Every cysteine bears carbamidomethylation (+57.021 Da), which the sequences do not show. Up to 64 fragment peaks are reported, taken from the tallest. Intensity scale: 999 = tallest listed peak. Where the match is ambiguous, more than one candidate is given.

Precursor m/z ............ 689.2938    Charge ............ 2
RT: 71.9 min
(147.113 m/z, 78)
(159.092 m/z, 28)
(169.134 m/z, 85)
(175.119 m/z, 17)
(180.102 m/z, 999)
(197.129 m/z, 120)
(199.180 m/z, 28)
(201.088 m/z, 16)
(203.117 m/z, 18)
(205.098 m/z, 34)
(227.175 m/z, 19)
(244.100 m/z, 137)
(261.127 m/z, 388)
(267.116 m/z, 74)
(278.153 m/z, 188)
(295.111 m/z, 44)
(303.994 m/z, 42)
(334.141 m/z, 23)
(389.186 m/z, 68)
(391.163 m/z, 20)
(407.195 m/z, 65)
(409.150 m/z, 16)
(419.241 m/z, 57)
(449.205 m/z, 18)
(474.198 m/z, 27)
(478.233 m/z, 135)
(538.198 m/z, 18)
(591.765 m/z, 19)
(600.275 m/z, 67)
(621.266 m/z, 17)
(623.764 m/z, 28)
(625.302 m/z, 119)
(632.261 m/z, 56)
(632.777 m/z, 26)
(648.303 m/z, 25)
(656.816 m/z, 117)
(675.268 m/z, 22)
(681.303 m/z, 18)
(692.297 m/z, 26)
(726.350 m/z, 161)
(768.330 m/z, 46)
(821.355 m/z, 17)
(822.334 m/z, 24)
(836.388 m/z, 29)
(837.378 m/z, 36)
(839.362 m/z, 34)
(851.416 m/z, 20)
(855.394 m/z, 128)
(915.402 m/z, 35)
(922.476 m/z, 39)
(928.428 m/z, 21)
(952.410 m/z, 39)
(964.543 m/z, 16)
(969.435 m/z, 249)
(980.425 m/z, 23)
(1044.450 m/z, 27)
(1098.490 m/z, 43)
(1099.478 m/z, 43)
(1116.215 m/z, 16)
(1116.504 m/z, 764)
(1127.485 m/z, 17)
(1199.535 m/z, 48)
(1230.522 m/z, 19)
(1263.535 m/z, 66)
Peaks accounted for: 175.119 (y1); 205.098 (b2); 334.141 (b3); 419.241 (y3); 449.205 (y7-H2O²⁺); 681.303 (y5); 768.330 (y6); 915.402 (y7); 1044.450 (y8); 1230.522 (y10)
Candidate: FGEEFSM[Oxidation]DPFR
Confidence: 0.90
Mods: oxidation on M7 | Intensity explained: 6% | Backbone bonds with an ion: 8 of 10 | Protein: P-type phospholipid transporter (abca4b, F1R045) | Location: 1903-1913 | Neutral mass: 1376.573 Da | Order not fixed by the main ion series: M7-D8, P9-F10
Probably co-isolated: IM[Oxidation]FNETFAEMK/2 at m/z 688.82, with 147.113 (y1); 261.127 (b2); 278.153 (y2); 407.195 (y3); 478.233 (y4); 625.302 (y5); 726.350 (y6); 855.394 (y7); 969.435 (y8); 1099.478 (b9); 1116.504 (y9); 1263.535 (y10)

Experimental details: This sample is of Danio rerio origin. Experimental condition: material: photoreceptor outer segments (retina); genotype: bbs1 knockout; time: adult, 5 months; extract: sucrose gradient enriched outer segments. Digestion protease: trypsin. Acquired on Q Exactive HF with HCD.